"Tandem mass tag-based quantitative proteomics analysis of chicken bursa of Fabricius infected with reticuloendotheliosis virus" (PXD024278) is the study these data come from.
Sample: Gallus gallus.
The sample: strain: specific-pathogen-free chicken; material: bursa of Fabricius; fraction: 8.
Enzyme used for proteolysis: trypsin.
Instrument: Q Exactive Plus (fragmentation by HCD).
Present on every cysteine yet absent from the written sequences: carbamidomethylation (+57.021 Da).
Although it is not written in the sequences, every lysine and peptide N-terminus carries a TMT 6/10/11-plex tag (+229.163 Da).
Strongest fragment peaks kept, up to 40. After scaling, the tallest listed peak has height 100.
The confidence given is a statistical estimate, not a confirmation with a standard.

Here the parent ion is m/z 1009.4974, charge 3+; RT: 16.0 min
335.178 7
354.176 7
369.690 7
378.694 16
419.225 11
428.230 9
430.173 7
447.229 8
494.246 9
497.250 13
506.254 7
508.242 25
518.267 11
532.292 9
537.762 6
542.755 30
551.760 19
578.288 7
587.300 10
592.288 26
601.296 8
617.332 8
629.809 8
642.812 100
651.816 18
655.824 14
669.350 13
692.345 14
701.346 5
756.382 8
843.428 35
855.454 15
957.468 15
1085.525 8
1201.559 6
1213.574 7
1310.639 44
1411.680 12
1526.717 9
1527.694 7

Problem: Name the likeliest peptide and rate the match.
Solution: SSQHSVCSVTVVDTPGAQNPEVAGQSR
Probability correct: 99%
Alternatives: none in contention

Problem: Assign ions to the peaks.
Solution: 335.178 (b(4)^2) | 354.176 (internal PGAQ) | 369.690 (b(5)-H2O^2) | 378.694 (b(5)^2) | 419.225 (b(6)-H2O^2) | 428.230 (b(6)^2) | 447.229 (y(4)) | 508.242 (b(7)^2) | 518.267 (y(5)) | 532.292 (b(3)) | 542.755 (b(8)-H2O^2) | 551.760 (b(8)^2) | 592.288 (b(9)-H2O^2) | 601.296 (b(9)^2) | 617.332 (y(6)) | 642.812 (b(10)-H2O^2) | 651.816 (b(10)^2) | 655.824 (y(13)^2) | 669.350 (b(4)) | 692.345 (b(11)-H2O^2) | 701.346 (b(11)^2) | 756.382 (b(5)) | 843.428 (y(8)) | 855.454 (b(6)) | 957.468 (y(9)) | 1085.525 (y(10)) | 1213.574 (y(12)) | 1310.639 (y(13)) | 1411.680 (y(14)) | 1526.717 (y(15))

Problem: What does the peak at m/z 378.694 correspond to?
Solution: Assignment for m/z 378.694: b(5)^2, i.e. the first 5 residues (SSQHS), charge 2+.